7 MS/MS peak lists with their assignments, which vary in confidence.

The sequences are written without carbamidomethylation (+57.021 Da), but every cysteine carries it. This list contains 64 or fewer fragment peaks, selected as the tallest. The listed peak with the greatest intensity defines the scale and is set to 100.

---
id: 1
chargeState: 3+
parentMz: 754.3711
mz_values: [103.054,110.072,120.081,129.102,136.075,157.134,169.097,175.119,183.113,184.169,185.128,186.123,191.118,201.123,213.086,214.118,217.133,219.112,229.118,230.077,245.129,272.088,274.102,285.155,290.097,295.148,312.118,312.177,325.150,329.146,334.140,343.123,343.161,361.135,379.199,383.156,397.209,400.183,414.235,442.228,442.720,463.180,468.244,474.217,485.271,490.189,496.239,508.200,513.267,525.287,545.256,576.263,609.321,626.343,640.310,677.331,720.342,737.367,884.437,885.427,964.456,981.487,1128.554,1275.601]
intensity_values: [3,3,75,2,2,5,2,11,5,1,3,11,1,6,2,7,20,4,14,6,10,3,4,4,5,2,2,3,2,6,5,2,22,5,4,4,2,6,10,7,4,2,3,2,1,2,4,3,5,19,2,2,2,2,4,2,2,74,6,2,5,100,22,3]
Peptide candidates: {"LN[+0.9840]NVALSSDAFFPFPDNVHR": 0.95}
Cleavages seen: 13 of 19; Order not fixed by the main ion series: L1-N2, S7-F11, N17-V18
Marked peaks:
110.072 → Imm-H
120.081 → Imm-F
157.134 → int. AL-CO
175.119 → y1
185.128 → int. AL
186.123 → int. NV-CO
191.118 → int. AF-CO
201.123 → a2
213.086 → int. PD
214.118 → int. NV
217.133 → int. FP-CO
219.112 → int. AF
229.118 → b2
230.077 → int. N[+0.9840]N
245.129 → int. FP
272.088 → int. SSD-H2O
274.102 → int. SDA
285.155 → int. NVA
290.097 → int. SSD
295.148 → y2-NH3
312.177 → y2
325.150 → b3-H2O
329.146 → int. N[+0.9840]NV
334.140 → int. DAF
343.161 → b3
361.135 → int. SSDA
400.183 → int. N[+0.9840]NVA
414.235 → a4
442.228 → b4
442.720 → y7^2
485.271 → a5
496.239 → b5-NH3
513.267 → b5
525.287 → y4
609.321 → b6-NH3
626.343 → b6
640.310 → y5
720.342 → y6-NH3
737.367 → y6
884.437 → y7
964.456 → y8-NH3
981.487 → y8
1128.554 → y9

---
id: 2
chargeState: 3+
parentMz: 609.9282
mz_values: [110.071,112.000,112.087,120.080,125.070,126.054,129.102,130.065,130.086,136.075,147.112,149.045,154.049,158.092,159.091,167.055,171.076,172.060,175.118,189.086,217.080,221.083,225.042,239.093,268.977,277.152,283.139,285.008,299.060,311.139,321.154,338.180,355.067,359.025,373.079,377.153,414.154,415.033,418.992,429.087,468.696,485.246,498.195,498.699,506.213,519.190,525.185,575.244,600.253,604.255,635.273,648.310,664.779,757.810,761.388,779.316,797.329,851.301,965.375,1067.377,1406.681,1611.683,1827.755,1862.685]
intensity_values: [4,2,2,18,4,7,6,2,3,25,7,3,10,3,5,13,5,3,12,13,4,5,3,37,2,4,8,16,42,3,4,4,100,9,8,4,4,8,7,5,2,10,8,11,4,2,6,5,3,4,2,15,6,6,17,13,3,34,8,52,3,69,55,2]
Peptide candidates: {"SEPWSVMPDLYFYR with a calcium ion in place of two protons (+37.947 Da) (unlocalised)": 0.90}
Marked peaks:
112.087 → Imm-R-NH3
120.080 → Imm-F
136.075 → Imm-Y
158.092 → y1-NH3
159.091 → Imm-W
175.118 → y1
189.086 → a2
217.080 → b2
321.154 → y2-NH3
338.180 → y2
485.246 → y3
506.213 → y7^2
604.255 → parent-NH3^3
648.310 → y4
664.779 → y10^2
757.810 → y11^2
761.388 → y5
1067.377 → b9
1611.683 → y12
1827.755 → parent

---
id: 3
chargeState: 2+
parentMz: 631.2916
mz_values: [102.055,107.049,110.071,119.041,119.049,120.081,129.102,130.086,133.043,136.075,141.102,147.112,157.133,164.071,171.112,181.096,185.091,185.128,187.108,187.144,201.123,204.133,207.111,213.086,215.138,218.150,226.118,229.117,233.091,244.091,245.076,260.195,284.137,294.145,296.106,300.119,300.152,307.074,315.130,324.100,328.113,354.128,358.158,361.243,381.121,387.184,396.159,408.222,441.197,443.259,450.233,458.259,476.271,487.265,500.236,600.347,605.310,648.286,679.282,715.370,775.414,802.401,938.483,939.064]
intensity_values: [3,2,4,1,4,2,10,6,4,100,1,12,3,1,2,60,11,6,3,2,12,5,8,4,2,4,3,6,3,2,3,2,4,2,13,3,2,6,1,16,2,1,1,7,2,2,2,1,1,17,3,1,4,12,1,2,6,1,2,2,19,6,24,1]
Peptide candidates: unassigned

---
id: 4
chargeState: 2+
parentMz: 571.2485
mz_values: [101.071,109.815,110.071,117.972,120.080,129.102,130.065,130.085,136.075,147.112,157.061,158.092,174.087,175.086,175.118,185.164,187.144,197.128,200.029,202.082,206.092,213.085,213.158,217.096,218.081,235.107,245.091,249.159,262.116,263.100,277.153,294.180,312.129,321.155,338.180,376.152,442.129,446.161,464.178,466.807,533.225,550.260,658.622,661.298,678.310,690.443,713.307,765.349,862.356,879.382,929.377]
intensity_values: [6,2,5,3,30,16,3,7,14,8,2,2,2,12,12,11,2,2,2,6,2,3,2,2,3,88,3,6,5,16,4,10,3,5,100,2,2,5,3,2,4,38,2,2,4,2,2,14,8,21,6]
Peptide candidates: {"DFNSQPDYR": 0.99}
Cleavages seen: 6 of 8; Termini: one end was not made by the enzyme; Order not fixed by the main ion series: D1-F2, P6-D7
Marked peaks:
101.071 → Imm-Q
120.080 → Imm-F
136.075 → Imm-Y
158.092 → y1-NH3
174.087 → int. NS-CO
175.118 → y1
202.082 → int. NS
213.085 → int. PD
235.107 → a2
245.091 → b2-H2O
262.116 → int. FN
263.100 → b2
321.155 → y2-NH3
338.180 → y2
446.161 → b4-H2O
464.178 → b4
533.225 → y4-NH3
550.260 → y4
661.298 → y5-NH3
678.310 → y5
765.349 → y6
862.356 → y7-NH3
879.382 → y7

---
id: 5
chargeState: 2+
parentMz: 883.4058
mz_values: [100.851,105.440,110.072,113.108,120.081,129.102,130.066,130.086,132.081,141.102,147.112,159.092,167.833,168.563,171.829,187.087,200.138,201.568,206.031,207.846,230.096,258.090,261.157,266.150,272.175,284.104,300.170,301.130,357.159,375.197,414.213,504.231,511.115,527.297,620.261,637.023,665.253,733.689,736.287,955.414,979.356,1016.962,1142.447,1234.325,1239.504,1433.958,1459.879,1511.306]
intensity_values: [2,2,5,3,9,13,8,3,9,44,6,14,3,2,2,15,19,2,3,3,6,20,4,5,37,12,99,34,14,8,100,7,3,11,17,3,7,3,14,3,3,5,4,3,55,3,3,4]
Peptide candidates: {"LWNLPAVFCCEN[+0.9840]NK": 0.40}
Marked peaks:
120.081 → Imm-F
129.102 → y1-H2O
130.086 → y1-NH3
147.112 → y1
159.092 → Imm-W
261.157 → y2
272.175 → a2
300.170 → b2
301.130 → int. WN
414.213 → b3
527.297 → b4
620.261 → y10^2
665.253 → y5
1142.447 → y9
1239.504 → y10

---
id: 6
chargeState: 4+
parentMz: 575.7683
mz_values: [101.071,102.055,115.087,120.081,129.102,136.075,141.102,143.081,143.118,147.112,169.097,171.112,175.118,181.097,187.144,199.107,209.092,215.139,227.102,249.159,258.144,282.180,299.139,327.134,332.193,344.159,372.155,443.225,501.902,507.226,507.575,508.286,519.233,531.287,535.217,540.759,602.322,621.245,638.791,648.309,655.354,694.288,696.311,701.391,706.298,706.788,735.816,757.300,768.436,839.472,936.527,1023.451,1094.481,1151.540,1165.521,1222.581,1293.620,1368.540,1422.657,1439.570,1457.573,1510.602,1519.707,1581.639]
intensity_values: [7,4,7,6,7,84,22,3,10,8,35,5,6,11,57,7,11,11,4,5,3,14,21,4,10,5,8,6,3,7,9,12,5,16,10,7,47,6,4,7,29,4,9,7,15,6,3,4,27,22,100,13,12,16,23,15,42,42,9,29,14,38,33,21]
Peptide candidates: no reliable match

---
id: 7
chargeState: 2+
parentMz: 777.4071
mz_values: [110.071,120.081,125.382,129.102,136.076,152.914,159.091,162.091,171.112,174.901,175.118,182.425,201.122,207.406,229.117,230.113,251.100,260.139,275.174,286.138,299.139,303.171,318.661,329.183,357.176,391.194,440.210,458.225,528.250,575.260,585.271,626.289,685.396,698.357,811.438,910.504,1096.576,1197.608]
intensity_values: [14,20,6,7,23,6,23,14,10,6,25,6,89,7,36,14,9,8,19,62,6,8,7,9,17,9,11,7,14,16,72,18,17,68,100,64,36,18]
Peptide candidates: unassigned

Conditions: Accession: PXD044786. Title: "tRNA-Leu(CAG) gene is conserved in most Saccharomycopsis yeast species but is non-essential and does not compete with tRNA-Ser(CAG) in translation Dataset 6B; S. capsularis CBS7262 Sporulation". Sampled organism(s): Saccharomycopsis capsularis. The study asks whether the tRNA-Leu(CAG) gene retained in Saccharomycopsis yeasts is used in translation, which would give Leu at CUG codons instead of the usual Ser. This dataset holds proteomes of sporulating Saccharomycopsis capsularis strain CBS7262 cells, analysed as fractionated peptides or whole cell lysate, to check the amino acid decoded at CUG sites. The proteins underwent trypsin digestion. Acquisition instrument: Q Exactive. Multiply charged fragments may be listed at their singly charged m/z, since the data were charge-deconvoluted.